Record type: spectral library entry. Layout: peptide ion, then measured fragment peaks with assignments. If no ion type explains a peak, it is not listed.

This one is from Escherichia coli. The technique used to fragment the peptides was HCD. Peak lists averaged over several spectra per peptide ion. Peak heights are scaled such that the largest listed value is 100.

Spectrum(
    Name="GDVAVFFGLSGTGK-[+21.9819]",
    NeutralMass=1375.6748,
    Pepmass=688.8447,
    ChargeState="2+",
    mz_values=np.array([120.081,145.061,169.097,173.056,201.124,244.129,272.124,315.166,343.161,641.324,770.381,788.391,789.381,917.451,935.459,1016.518,1034.528,1105.565,1204.631]),
    intensity_values=np.array([41.0,6.8,9.2,12.9,5.9,13.8,87.6,9.2,37.8,23.4,6.4,37.9,6.1,10.5,100.0,7.2,60.1,62.2,6.4]),
    annotation=["imm. F","a2","y1","b2","int LS","a3","b3","a4","b4","y7","y8-18","y8","y8 isotope","y9-18","y9","y10-18","y10","y11","y12"]
)
Conf.: 99%

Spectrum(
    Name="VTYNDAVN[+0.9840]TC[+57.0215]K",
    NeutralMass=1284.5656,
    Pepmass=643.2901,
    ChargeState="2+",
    mz_values=np.array([129.102,130.086,133.043,136.076,143.117,147.113,159.077,171.112,173.128,183.113,187.071,201.123,230.077,237.123,262.085,265.118,278.114,289.132,301.114,307.143,346.177,393.139,408.190,505.206,523.218,622.285,693.323,808.353,922.394,1085.451]),
    intensity_values=np.array([51.9,10.8,7.9,100.0,5.2,19.2,3.4,4.0,31.1,6.8,3.8,16.2,7.3,23.8,5.8,4.2,5.6,3.8,8.2,25.5,3.3,6.9,22.2,4.3,25.3,9.7,8.8,7.5,11.1,6.4]),
    annotation=["y1-18","y1-17","imm. C(cam)","imm. Y","int AV-28","y1","int DA-28","int AV","a2","b2-18","int DA","b2","int ND","int TY-28","int TC[+57.0215]","int TY","int YN","y2-18","int NDA","y2","b3-18","int YND","y3","y4-18","y4","y5","y6","y7","y8","y9"]
)
Conf.: 99%

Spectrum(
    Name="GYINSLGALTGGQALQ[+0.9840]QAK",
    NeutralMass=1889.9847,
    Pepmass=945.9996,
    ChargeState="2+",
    mz_values=np.array([101.071,129.102,130.087,136.076,147.113,159.077,171.113,193.097,201.124,202.082,215.140,218.151,221.092,228.135,243.109,257.125,258.109,314.145,328.198,334.177,344.156,346.210,475.253,588.344,659.378,844.468,901.480,1002.523,1115.619,1226.664,1243.680]),
    intensity_values=np.array([12.4,25.5,10.8,67.6,19.3,12.0,11.5,100.0,15.5,16.0,15.3,23.3,70.9,22.2,11.8,12.3,22.8,22.1,17.1,16.4,13.0,35.0,28.9,21.7,14.5,11.4,33.5,42.1,19.4,11.3,25.0]),
    annotation=["imm. Q","y1-18","y1-17","imm. Y","y1","int TG","int LG","a2","y2-17","int NS","int LT","y2","b2","int IN","int GGQ","int GQA","int Q[+0.9840]Q","int GGQA","y3-18","b3","int TGGQ","y3","y4","y5","y6","y8","y9","y10","y11","y13-17","y13"]
)
Conf.: 95%

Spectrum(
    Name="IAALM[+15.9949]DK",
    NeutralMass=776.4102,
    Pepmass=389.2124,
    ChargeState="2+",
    mz_values=np.array([115.087,129.102,130.086,143.082,147.113,157.134,185.128,244.129,256.166,261.127,262.140,263.070,332.165,345.177,376.154,391.166,403.199,409.175,458.261,522.259,529.298,593.296,600.335,664.334]),
    intensity_values=np.array([9.3,48.8,36.3,9.3,80.0,100.0,60.0,5.5,35.8,7.7,40.7,17.1,7.4,58.9,11.0,5.0,6.0,60.9,34.1,31.4,57.8,39.6,88.2,46.0]),
    annotation=["int AA-28","y1-18","y1-17","int AA","y1","a2","b2","y2-18","b3","int LM[+15.9949]","y2","int M[+15.9949]D","int ALM[+15.9949]","y3-64","int LM[+15.9949]D","y3-18","int AALM[+15.9949]","y3","y4-64","y4","y5-64","y5","y6-64","y6"]
)
Conf.: 99%

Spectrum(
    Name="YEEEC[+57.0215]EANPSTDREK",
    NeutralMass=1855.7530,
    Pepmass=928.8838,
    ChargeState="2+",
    mz_values=np.array([129.102,136.075,259.092,265.118,293.113,361.117,388.134,422.156,432.256,547.283,551.198,648.328,653.789,711.230,735.363,773.827,782.833,814.407,832.415,838.338,840.266,847.352,919.877,920.375,946.459,1017.494,1025.346,1146.539,1306.567,1435.601,1564.658]),
    intensity_values=np.array([2.8,19.6,9.2,27.5,33.5,5.2,2.9,14.5,16.8,4.0,8.9,4.6,6.4,3.3,5.9,9.6,22.2,9.5,100.0,3.3,4.3,14.6,11.8,17.4,35.9,35.0,7.6,15.9,27.3,14.9,16.9]),
    annotation=["y1-18","imm. Y","int EE","a2","b2","int C[+57.0215]EA","int EEE","b3","y3","y4","b4","y5","y11^2+","b5","y6","y13-18^2+","y13^2+","y7-18","y7","y14-18^2+","b6","y14^2+","precursor-18^2+","precursor-17^2+","y8","y9","b8","y10","y11","y12","y13"]
)
Conf.: 99%